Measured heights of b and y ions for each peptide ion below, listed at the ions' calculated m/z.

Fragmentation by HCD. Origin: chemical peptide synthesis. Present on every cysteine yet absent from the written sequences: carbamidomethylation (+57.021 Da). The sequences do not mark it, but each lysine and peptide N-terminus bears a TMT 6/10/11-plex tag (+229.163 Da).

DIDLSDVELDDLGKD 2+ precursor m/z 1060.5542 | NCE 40
{573.308, 100.0%} = b3
{345.197, 78.0%} = b1
{888.451, 57.0%} = b6
{661.408, 32.0%} = y4
{548.324, 23.0%} = y3
{776.435, 18.0%} = y5
{1116.562, 15.0%} = b8
{458.281, 14.0%} = b2
{686.392, 14.0%} = b4
{987.520, 13.0%} = b7
{491.303, 12.0%} = y2
{891.462, 9.0%} = y6
{1004.546, 7.0%} = y7
{1459.700, 7.0%} = b11
{773.424, 6.0%} = b5
{1133.589, 5.0%} = y8
{1232.657, 5.0%} = y9
{1344.673, 4.0%} = b10
{1229.646, 3.0%} = b9

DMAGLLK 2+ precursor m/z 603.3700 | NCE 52
{345.197, 100.0%} = b1
{604.296, 40.0%} = b4
{476.238, 28.0%} = b2
{376.276, 23.0%} = y1
{547.275, 22.0%} = b3
{489.360, 9.0%} = y2
{717.380, 6.0%} = b5
{659.465, 3.0%} = y4
{602.444, 1.0%} = y3
{730.502, 1.0%} = y5

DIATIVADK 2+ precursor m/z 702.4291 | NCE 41
{345.197, 100.0%} = b1
{376.276, 67.0%} = y1
{630.366, 55.0%} = b4
{529.318, 43.0%} = b3
{458.281, 38.0%} = b2
{562.340, 25.0%} = y3
{743.450, 24.0%} = b5
{661.408, 22.0%} = y4
{491.303, 15.0%} = y2
{842.518, 14.0%} = b6
{774.492, 8.0%} = y5
{875.540, 8.0%} = y6
{946.577, 7.0%} = y7
{1028.583, 6.0%} = b8
{913.556, 4.0%} = b7
{1059.661, 3.0%} = y8

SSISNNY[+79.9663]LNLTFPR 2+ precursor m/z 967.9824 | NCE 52
{404.234, 100.0%} = b2
{317.202, 81.0%} = b1
{175.119, 71.0%} = y1
{272.172, 53.0%} = y2
{517.318, 47.0%} = b3
{718.393, 36.0%} = b5
{832.436, 36.0%} = b6
{604.350, 32.0%} = b4
{419.240, 13.0%} = y3
{520.288, 7.0%} = y4
{747.415, 4.0%} = y6

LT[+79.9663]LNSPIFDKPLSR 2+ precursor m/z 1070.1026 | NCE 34
{829.546, 100.0%} = y5
{343.254, 27.0%} = b1
{1301.778, 20.0%} = y9
{472.288, 18.0%} = y4
{1615.937, 16.0%} = y12
{1502.853, 13.0%} = y11
{1388.810, 11.0%} = y10
{175.119, 8.0%} = y1
{524.268, 7.0%} = b2
{1310.660, 7.0%} = b9
{751.395, 6.0%} = b4
{808.472, 6.0%} = y12²⁺
{944.573, 6.0%} = y6
{1091.641, 5.0%} = y7
{262.151, 3.0%} = y2
{651.393, 3.0%} = y9²⁺
{1048.564, 3.0%} = b7
{637.352, 2.0%} = b3
{694.909, 2.0%} = y10²⁺
{751.930, 2.0%} = y11²⁺
{838.427, 2.0%} = b5
{1195.633, 2.0%} = b8

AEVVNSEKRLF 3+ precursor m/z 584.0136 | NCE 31
{529.318, 100.0%} = b3
{396.768, 97.0%} = y4²⁺
{660.896, 62.0%} = y9²⁺
{725.417, 60.0%} = y10²⁺
{628.387, 53.0%} = b4
{958.504, 53.0%} = b7
{430.250, 41.0%} = b2
{742.430, 32.0%} = b5
{658.385, 30.0%} = b8²⁺
{301.207, 18.0%} = b1
{561.827, 13.0%} = y7²⁺
{166.086, 12.0%} = y1
{504.806, 12.0%} = y6²⁺
{1008.604, 9.0%} = y6
{1122.647, 9.0%} = y7
{829.462, 8.0%} = b6
{1221.715, 6.0%} = y8
{279.170, 5.0%} = y2

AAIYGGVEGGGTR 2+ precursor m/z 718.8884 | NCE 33
{372.244, 100.0%} = b2
{952.448, 94.0%} = y10
{485.328, 84.0%} = b3
{447.231, 73.0%} = y5
{301.207, 67.0%} = b1
{1136.569, 66.0%} = y12
{789.385, 53.0%} = y9
{990.546, 45.0%} = b8
{1065.532, 45.0%} = y11
{762.435, 41.0%} = b6
{648.392, 35.0%} = b4
{175.119, 34.0%} = y1
{861.503, 34.0%} = b7
{705.413, 18.0%} = b5
{732.363, 13.0%} = y8
{1262.658, 13.0%} = b12
{1047.567, 12.0%} = b9
{1104.589, 10.0%} = b10
{1161.610, 9.0%} = b11
{576.274, 7.0%} = y6
{675.342, 4.0%} = y7
{276.167, 2.0%} = y2
{333.188, 2.0%} = y3
{390.210, 1.0%} = y4

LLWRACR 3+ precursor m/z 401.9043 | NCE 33
{456.338, 100.0%} = b2
{343.254, 95.0%} = b1
{406.187, 93.0%} = y3
{399.763, 50.0%} = b4²⁺
{175.119, 44.0%} = y1
{431.229, 35.0%} = y6²⁺
{335.150, 23.0%} = y2
{515.297, 22.0%} = b6²⁺
{374.687, 11.0%} = y5²⁺
{435.282, 11.0%} = b5²⁺
{642.418, 9.0%} = b3
{203.597, 6.0%} = y3²⁺
{281.648, 6.0%} = y4²⁺

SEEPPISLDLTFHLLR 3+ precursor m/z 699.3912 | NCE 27
{575.287, 100.0%} = b3
{786.462, 75.7%} = y6
{882.477, 64.8%} = b6
{1014.573, 64.8%} = y8
{672.340, 51.4%} = b4
{685.414, 51.4%} = y5
{1214.689, 51.4%} = y10
{538.346, 35.1%} = y4
{607.848, 35.1%} = y10²⁺
{899.546, 35.1%} = y7
{450.277, 29.7%} = y7²⁺
{969.509, 29.7%} = b7
{1197.620, 27.0%} = b9
{761.443, 24.3%} = y13²⁺
{401.287, 18.9%} = y3
{564.332, 18.9%} = y9²⁺
{848.443, 18.9%} = b13²⁺
{1127.657, 18.9%} = y9
{175.119, 16.2%} = y1
{288.203, 16.2%} = y2
{507.790, 16.2%} = y8²⁺
{664.390, 16.2%} = y11²⁺
{961.527, 16.2%} = b15²⁺
{393.735, 13.5%} = y6²⁺
{904.985, 13.5%} = b14²⁺
{343.211, 8.1%} = y5²⁺
{446.245, 8.1%} = b2
{269.677, 5.4%} = y4²⁺
{1082.593, 5.4%} = b8
{1327.773, 5.4%} = y11
{1424.826, 5.4%} = y12
{712.917, 2.7%} = y12²⁺
{1310.704, 2.7%} = b10

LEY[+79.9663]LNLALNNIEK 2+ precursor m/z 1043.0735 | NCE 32
{376.276, 100.0%} = y1
{1030.609, 66.0%} = y7
{505.318, 65.0%} = y2
{846.488, 64.0%} = y5
{343.254, 63.0%} = b1
{472.297, 62.0%} = b2
{1055.538, 57.0%} = b6
{959.572, 56.0%} = y6
{1126.575, 56.0%} = b7
{942.453, 55.0%} = b5
{715.327, 38.0%} = b3
{828.411, 35.0%} = b4
{732.445, 31.0%} = y4
{1257.736, 29.0%} = y9
{1239.659, 28.0%} = b8
{1143.693, 25.0%} = y8
{618.402, 23.0%} = y3
{1370.820, 18.0%} = y10
{1709.871, 17.0%} = b12
{1353.702, 16.0%} = b9
{1580.829, 11.0%} = b11
{1467.745, 10.0%} = b10
{1613.850, 10.0%} = y11
{1742.893, 8.0%} = y12

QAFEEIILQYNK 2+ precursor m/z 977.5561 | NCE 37
{834.419, 100.0%} = b5
{947.504, 81.0%} = b6
{358.229, 66.0%} = b1
{1060.588, 56.0%} = b7
{429.266, 47.0%} = b2
{653.382, 47.0%} = y3
{894.525, 44.0%} = y5
{705.377, 39.0%} = b4
{781.441, 36.0%} = y4
{376.276, 35.0%} = y1
{490.319, 34.0%} = y2
{1007.609, 31.0%} = y6
{576.334, 30.0%} = b3
{1173.672, 26.0%} = b8
{1301.730, 13.0%} = b9
{1120.693, 12.0%} = y7
{1249.735, 10.0%} = y8
{1596.883, 10.0%} = y11
{1378.778, 8.0%} = y9
{1525.846, 7.0%} = y10
{763.427, 4.0%} = y10²⁺
{1464.794, 3.0%} = b10
{1578.837, 3.0%} = b11

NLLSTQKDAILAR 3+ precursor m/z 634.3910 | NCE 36
{679.906, 100.0%} = b8²⁺
{175.119, 84.4%} = y1
{543.361, 68.9%} = y5
{715.424, 62.2%} = b9²⁺
{771.966, 62.2%} = b10²⁺
{864.027, 55.6%} = b12²⁺
{779.480, 37.8%} = y12²⁺
{828.508, 33.3%} = b11²⁺
{457.297, 28.9%} = b2
{570.381, 26.7%} = b3
{722.938, 26.7%} = y11²⁺
{344.213, 24.4%} = b1
{657.413, 24.4%} = b4
{666.396, 22.2%} = y10²⁺
{622.392, 15.6%} = b7²⁺
{622.880, 13.3%} = y9²⁺
{758.461, 13.3%} = b5
{508.327, 8.9%} = y7²⁺
{572.356, 8.9%} = y8²⁺
{886.520, 8.9%} = b6
{359.240, 6.7%} = y3
{1015.646, 6.7%} = y7
{1331.784, 6.7%} = y10

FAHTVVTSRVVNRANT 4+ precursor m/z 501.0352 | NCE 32
{608.841, 100.0%} = y11²⁺
{658.376, 67.9%} = y12²⁺
{448.276, 55.4%} = b2
{708.900, 48.2%} = y13²⁺
{293.171, 44.7%} = b3²⁺
{343.695, 37.5%} = b4²⁺
{559.307, 30.3%} = y10²⁺
{585.335, 17.9%} = b3
{476.284, 8.9%} = b11³⁺
{377.239, 7.1%} = b1
{393.229, 7.1%} = b5²⁺
{442.763, 5.4%} = b6²⁺
{508.783, 5.4%} = y9²⁺
{120.066, 3.6%} = y1
{518.622, 3.6%} = y14³⁺
{674.358, 3.6%} = y6
{575.290, 1.8%} = y5
{590.011, 1.8%} = b14³⁺
{686.382, 1.8%} = b4
{773.426, 1.8%} = y7